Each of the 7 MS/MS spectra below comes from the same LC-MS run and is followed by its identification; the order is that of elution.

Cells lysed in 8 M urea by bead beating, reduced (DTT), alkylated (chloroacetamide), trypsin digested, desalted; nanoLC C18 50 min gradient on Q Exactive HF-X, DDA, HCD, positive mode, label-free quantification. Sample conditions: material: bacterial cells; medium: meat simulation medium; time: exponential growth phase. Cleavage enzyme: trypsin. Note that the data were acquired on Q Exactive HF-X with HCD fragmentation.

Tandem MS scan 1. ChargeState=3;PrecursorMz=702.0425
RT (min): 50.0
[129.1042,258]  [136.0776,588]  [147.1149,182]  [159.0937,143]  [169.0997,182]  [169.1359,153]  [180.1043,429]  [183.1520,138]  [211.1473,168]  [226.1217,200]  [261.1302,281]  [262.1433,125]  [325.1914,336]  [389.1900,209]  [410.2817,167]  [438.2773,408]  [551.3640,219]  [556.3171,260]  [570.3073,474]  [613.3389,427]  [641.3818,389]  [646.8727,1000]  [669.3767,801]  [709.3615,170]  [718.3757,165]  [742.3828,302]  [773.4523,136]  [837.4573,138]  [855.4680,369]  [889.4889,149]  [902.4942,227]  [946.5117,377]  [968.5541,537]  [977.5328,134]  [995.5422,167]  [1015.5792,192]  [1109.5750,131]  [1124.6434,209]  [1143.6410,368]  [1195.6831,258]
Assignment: RGEVQVPAGTYGWTLQVDK
P(correct): 0.90
Annotation:
[129.1042,258][y_1-18]  [136.0776,588][imm. Y]  [147.1149,182][y_1]  [159.0937,143][imm. W]  [169.0997,182][unassigned]  [169.1359,153][unassigned]  [180.1043,429][unassigned]  [183.1520,138][unassigned]  [211.1473,168][unassigned]  [226.1217,200][internal PAG]  [261.1302,281][unassigned]  [262.1433,125][y_2]  [325.1914,336][internal QVP]  [389.1900,209][unassigned]  [410.2817,167][unassigned]  [438.2773,408][unassigned]  [551.3640,219][unassigned]  [556.3171,260][unassigned]  [570.3073,474][b_5]  [613.3389,427][unassigned]  [641.3818,389][a_6]  [646.8727,1000][unassigned]  [669.3767,801][b_6]  [709.3615,170][y_13-18^2]  [718.3757,165][y_13^2]  [742.3828,302][unassigned]  [773.4523,136][unassigned]  [837.4573,138][unassigned]  [855.4680,369][unassigned]  [889.4889,149][y_7]  [902.4942,227][unassigned]  [946.5117,377][y_8]  [968.5541,537][unassigned]  [977.5328,134][b_10-18]  [995.5422,167][b_10]  [1015.5792,192][unassigned]  [1109.5750,131][y_9]  [1124.6434,209][unassigned]  [1143.6410,368][unassigned]  [1195.6831,258][unassigned]
Another precursor seems to contribute: LM(ox)QLEIEEAALK, charge 2, m/z 702.38; its peaks: 261.1302 is b_2; 389.1900 is b_3; 773.4523 is y_7; 902.4942 is y_8; 1015.5792 is y_9; 1143.6410 is y_10

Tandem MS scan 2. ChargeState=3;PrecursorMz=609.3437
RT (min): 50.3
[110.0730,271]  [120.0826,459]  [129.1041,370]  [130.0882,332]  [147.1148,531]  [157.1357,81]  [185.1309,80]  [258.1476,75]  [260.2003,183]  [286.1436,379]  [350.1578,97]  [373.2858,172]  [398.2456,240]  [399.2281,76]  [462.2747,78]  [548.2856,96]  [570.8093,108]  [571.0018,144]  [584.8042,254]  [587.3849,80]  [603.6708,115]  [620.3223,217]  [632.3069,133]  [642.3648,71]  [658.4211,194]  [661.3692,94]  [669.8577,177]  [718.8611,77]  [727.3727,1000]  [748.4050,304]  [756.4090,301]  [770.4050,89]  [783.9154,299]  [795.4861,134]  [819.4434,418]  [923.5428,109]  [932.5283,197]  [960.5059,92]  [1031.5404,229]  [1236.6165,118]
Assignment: DRVLASNFGAHAVDLLK
P(correct): 0.99
Annotation:
[110.0730,271][imm. H]  [120.0826,459][imm. F]  [129.1041,370][y_1-18]  [130.0882,332][y_1-17]  [147.1148,531][y_1]  [157.1357,81][internal LA-28]  [185.1309,80][internal LA]  [258.1476,75][unassigned]  [260.2003,183][y_2]  [286.1436,379][internal AVD]  [350.1578,97][unassigned]  [373.2858,172][y_3]  [398.2456,240][y_7^2]  [399.2281,76][internal AVDL]  [462.2747,78][y_9^2]  [548.2856,96][unassigned]  [570.8093,108][unassigned]  [571.0018,144][y_16^3]  [584.8042,254][b_11^2]  [587.3849,80][y_5]  [603.6708,115][p-17^3]  [620.3223,217][b_12^2]  [632.3069,133][unassigned]  [642.3648,71][b_6]  [658.4211,194][y_6]  [661.3692,94][unassigned]  [669.8577,177][b_13^2]  [718.8611,77][b_14-17^2]  [727.3727,1000][b_14^2]  [748.4050,304][unassigned]  [756.4090,301][b_7]  [770.4050,89][unassigned]  [783.9154,299][b_15^2]  [795.4861,134][y_7]  [819.4434,418][unassigned]  [923.5428,109][y_9]  [932.5283,197][unassigned]  [960.5059,92][b_9]  [1031.5404,229][b_10]  [1236.6165,118][unassigned]

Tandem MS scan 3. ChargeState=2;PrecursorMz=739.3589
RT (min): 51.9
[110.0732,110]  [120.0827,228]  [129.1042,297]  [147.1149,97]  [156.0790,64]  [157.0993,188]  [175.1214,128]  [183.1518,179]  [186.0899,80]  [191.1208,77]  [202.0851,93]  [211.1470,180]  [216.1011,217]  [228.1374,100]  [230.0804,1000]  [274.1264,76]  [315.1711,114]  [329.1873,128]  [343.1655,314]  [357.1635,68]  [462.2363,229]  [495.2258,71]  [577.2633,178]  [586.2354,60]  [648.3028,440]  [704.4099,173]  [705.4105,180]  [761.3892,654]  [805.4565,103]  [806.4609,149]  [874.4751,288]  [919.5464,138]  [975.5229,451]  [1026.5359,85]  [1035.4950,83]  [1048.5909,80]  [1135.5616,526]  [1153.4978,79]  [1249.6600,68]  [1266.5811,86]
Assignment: DNIC(cam)TIIADSAER
P(correct): 0.99
Annotation:
[110.0732,110][unassigned]  [120.0827,228][unassigned]  [129.1042,297][unassigned]  [147.1149,97][unassigned]  [156.0790,64][unassigned]  [157.0993,188][unassigned]  [175.1214,128][y_1]  [183.1518,179][unassigned]  [186.0899,80][unassigned]  [191.1208,77][unassigned]  [202.0851,93][a_2]  [211.1470,180][unassigned]  [216.1011,217][unassigned]  [228.1374,100][internal NI]  [230.0804,1000][b_2]  [274.1264,76][internal IC(cam)]  [315.1711,114][a_3]  [329.1873,128][unassigned]  [343.1655,314][b_3]  [357.1635,68][unassigned]  [462.2363,229][y_4]  [495.2258,71][unassigned]  [577.2633,178][y_5]  [586.2354,60][b_5-18]  [648.3028,440][y_6]  [704.4099,173][unassigned]  [705.4105,180][unassigned]  [761.3892,654][y_7]  [805.4565,103][unassigned]  [806.4609,149][unassigned]  [874.4751,288][y_8]  [919.5464,138][unassigned]  [975.5229,451][y_9]  [1026.5359,85][unassigned]  [1035.4950,83][unassigned]  [1048.5909,80][unassigned]  [1135.5616,526][y_10]  [1153.4978,79][unassigned]  [1249.6600,68][unassigned]  [1266.5811,86][unassigned]

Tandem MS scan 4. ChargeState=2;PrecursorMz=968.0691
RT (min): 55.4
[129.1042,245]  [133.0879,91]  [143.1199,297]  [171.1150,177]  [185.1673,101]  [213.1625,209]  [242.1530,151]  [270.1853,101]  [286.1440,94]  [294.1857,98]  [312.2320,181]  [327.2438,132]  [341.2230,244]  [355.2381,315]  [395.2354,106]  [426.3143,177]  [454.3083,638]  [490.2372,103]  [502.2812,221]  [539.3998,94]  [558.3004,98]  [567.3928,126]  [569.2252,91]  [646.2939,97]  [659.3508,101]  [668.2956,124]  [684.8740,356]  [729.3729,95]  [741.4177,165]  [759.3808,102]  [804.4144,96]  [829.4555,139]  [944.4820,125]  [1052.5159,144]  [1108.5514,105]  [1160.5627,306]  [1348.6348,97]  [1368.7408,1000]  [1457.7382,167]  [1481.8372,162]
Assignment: AIGLVIPELNGKLDGAAQR
P(correct): 0.90
Annotation:
[129.1042,245][unassigned]  [133.0879,91][unassigned]  [143.1199,297][unassigned]  [171.1150,177][unassigned]  [185.1673,101][unassigned]  [213.1625,209][unassigned]  [242.1530,151][b_3]  [270.1853,101][internal GLV]  [286.1440,94][internal LDG]  [294.1857,98][unassigned]  [312.2320,181][unassigned]  [327.2438,132][a_4]  [341.2230,244][unassigned]  [355.2381,315][b_4]  [395.2354,106][unassigned]  [426.3143,177][a_5]  [454.3083,638][b_5]  [490.2372,103][unassigned]  [502.2812,221][y_5]  [539.3998,94][a_6]  [558.3004,98][unassigned]  [567.3928,126][b_6]  [569.2252,91][unassigned]  [646.2939,97][unassigned]  [659.3508,101][unassigned]  [668.2956,124][unassigned]  [684.8740,356][y_13^2]  [729.3729,95][unassigned]  [741.4177,165][y_14^2]  [759.3808,102][unassigned]  [804.4144,96][unassigned]  [829.4555,139][unassigned]  [944.4820,125][unassigned]  [1052.5159,144][unassigned]  [1108.5514,105][unassigned]  [1160.5627,306][unassigned]  [1348.6348,97][unassigned]  [1368.7408,1000][y_13]  [1457.7382,167][unassigned]  [1481.8372,162][y_14]

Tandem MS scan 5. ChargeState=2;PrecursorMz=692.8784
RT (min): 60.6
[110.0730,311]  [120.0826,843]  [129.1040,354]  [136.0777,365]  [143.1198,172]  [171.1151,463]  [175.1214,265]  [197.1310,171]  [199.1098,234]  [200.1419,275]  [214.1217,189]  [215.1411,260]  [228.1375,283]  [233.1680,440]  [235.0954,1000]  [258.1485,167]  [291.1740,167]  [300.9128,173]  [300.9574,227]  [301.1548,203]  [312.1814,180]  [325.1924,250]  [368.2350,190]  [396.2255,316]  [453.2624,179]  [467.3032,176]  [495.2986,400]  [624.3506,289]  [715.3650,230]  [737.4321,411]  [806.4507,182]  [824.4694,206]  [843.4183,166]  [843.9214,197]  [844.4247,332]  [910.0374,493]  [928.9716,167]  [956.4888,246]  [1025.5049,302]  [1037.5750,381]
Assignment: APNLVEISVNLTD
P(correct): 0.90
Annotation:
[110.0730,311][unassigned]  [120.0826,843][unassigned]  [129.1040,354][unassigned]  [136.0777,365][unassigned]  [143.1198,172][unassigned]  [171.1151,463][unassigned]  [175.1214,265][unassigned]  [197.1310,171][unassigned]  [199.1098,234][unassigned]  [200.1419,275][unassigned]  [214.1217,189][unassigned]  [215.1411,260][unassigned]  [228.1375,283][unassigned]  [233.1680,440][unassigned]  [235.0954,1000][y_2]  [258.1485,167][unassigned]  [291.1740,167][unassigned]  [300.9128,173][unassigned]  [300.9574,227][unassigned]  [301.1548,203][internal SVN]  [312.1814,180][unassigned]  [325.1924,250][internal PNL]  [368.2350,190][a_4]  [396.2255,316][b_4]  [453.2624,179][unassigned]  [467.3032,176][a_5]  [495.2986,400][b_5]  [624.3506,289][unassigned]  [715.3650,230][unassigned]  [737.4321,411][b_7]  [806.4507,182][b_8-18]  [824.4694,206][b_8]  [843.4183,166][unassigned]  [843.9214,197][unassigned]  [844.4247,332][unassigned]  [910.0374,493][unassigned]  [928.9716,167][unassigned]  [956.4888,246][unassigned]  [1025.5049,302][unassigned]  [1037.5750,381][b_10]

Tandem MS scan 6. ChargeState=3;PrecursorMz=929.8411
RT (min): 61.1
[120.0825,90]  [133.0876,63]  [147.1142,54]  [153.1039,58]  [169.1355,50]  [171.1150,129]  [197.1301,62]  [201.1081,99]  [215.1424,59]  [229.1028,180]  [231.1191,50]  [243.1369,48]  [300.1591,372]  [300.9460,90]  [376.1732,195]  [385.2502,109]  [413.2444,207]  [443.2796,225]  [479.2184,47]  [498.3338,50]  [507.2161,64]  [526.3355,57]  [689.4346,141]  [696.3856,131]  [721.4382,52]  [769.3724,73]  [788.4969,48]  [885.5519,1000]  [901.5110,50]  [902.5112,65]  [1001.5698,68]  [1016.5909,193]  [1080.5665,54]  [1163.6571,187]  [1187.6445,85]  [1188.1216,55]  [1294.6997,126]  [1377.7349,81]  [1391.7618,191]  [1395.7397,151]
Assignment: LGEIITPHGTFQTPMFMPVGTLATVK as its M+1 isotope
P(correct): 0.90
Annotation:
[120.0825,90][imm. F]  [133.0876,63][unassigned]  [147.1142,54][y_1]  [153.1039,58][b_2-18]  [169.1355,50][internal PV-28]  [171.1150,129][b_2]  [197.1301,62][internal PV]  [201.1081,99][internal PM-28]  [215.1424,59][internal IT]  [229.1028,180][internal PM]  [231.1191,50][unassigned]  [243.1369,48][internal EI]  [300.1591,372][b_3]  [300.9460,90][unassigned]  [376.1732,195][internal PMF]  [385.2502,109][a_4]  [413.2444,207][b_4]  [443.2796,225][y_9^2]  [479.2184,47][unassigned]  [498.3338,50][a_5]  [507.2161,64][internal PMFM]  [526.3355,57][b_5]  [689.4346,141][y_7]  [696.3856,131][y_13^2]  [721.4382,52][unassigned]  [769.3724,73][unassigned]  [788.4969,48][y_8]  [885.5519,1000][y_9]  [901.5110,50][unassigned]  [902.5112,65][unassigned]  [1001.5698,68][unassigned]  [1016.5909,193][y_10]  [1080.5665,54][y_20^2]  [1163.6571,187][y_11]  [1187.6445,85][unassigned]  [1188.1216,55][unassigned]  [1294.6997,126][b_12]  [1377.7349,81][b_13-18]  [1391.7618,191][y_13]  [1395.7397,151][b_13]

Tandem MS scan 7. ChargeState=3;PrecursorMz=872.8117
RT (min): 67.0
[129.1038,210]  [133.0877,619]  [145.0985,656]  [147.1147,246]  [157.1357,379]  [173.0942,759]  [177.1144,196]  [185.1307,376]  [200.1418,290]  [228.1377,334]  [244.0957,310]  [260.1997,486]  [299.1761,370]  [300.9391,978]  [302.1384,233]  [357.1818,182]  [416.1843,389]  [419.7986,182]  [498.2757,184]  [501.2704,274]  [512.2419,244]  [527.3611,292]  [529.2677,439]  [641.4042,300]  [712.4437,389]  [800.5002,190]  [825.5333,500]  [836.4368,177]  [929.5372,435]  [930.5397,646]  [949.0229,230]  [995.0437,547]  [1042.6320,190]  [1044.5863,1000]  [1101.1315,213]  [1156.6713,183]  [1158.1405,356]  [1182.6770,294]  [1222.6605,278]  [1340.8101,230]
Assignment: TAENIVEALGDHAIDEIIANPAVLK
P(correct): 0.99
Annotation:
[129.1038,210][y_1-18]  [133.0877,619][unassigned]  [145.0985,656][a_2]  [147.1147,246][y_1]  [157.1357,379][internal AL-28]  [173.0942,759][b_2]  [177.1144,196][unassigned]  [185.1307,376][internal AL]  [200.1418,290][internal NI-28]  [228.1377,334][internal NI]  [244.0957,310][internal EN]  [260.1997,486][y_2]  [299.1761,370][internal IAN]  [300.9391,978][unassigned]  [302.1384,233][b_3]  [357.1818,182][internal ENI]  [416.1843,389][b_4]  [419.7986,182][unassigned]  [498.2757,184][unassigned]  [501.2704,274][a_5]  [512.2419,244][b_5-17]  [527.3611,292][y_5]  [529.2677,439][b_5]  [641.4042,300][y_6]  [712.4437,389][y_7]  [800.5002,190][unassigned]  [825.5333,500][y_8]  [836.4368,177][unassigned]  [929.5372,435][unassigned]  [930.5397,646][y_18^2]  [949.0229,230][unassigned]  [995.0437,547][y_19^2]  [1042.6320,190][unassigned]  [1044.5863,1000][y_20^2]  [1101.1315,213][y_21^2]  [1156.6713,183][unassigned]  [1158.1405,356][y_22^2]  [1182.6770,294][y_11]  [1222.6605,278][y_23^2]  [1340.8101,230][unassigned]